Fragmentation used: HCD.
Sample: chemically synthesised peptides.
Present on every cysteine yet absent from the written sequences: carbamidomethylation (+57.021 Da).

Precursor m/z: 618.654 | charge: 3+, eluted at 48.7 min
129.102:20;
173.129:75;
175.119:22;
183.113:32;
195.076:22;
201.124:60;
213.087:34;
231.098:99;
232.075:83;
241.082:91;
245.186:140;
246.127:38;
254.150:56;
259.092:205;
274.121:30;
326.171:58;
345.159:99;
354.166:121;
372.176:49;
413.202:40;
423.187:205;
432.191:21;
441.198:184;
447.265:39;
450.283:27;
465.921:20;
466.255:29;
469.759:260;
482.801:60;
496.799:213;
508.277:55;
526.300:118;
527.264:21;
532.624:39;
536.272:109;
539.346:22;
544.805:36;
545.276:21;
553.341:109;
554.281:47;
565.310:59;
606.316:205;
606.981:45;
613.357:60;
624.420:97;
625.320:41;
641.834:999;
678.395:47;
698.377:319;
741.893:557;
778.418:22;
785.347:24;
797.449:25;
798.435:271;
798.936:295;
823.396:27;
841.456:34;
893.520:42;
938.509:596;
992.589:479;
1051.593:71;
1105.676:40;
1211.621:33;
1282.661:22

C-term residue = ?
Residue: arginine (R).

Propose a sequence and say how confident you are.
#1 EELSIACLPYIDFKR	99%

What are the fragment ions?
* 175.12 = y1
* 450.28 = y3
* 565.31 = y4
* 678.40 = y5
* 841.46 = y6
* 938.51 = y7
* 469.76 = y7^2
* 1051.59 = y8
* 526.30 = y8^2
* 1211.62 = y9
* 606.32 = y9^2
* 1282.66 = y10
* 641.83 = y10^2
* 698.38 = y11^2
* 741.89 = y12^2
* 798.44 = y13^2
* 532.62 = y13^3
* 259.09 = b2
* 372.18 = b3
* 241.08 = b2-18
* 354.17 = b3-18
* 441.20 = b4-18
* 554.28 = b5-18
* 625.32 = b6-18
* 785.35 = b7-18
* 231.10 = a2
* 173.13 = internal-LS-28
* 183.11 = internal-LS-18
* 201.12 = internal-LS
* 232.08 = internal-AC
* 246.13 = internal-CL-28
* 274.12 = internal-CL
* 345.16 = internal-IAC
* 432.19 = internal-SIAC
* 798.94 = y13^2 isotope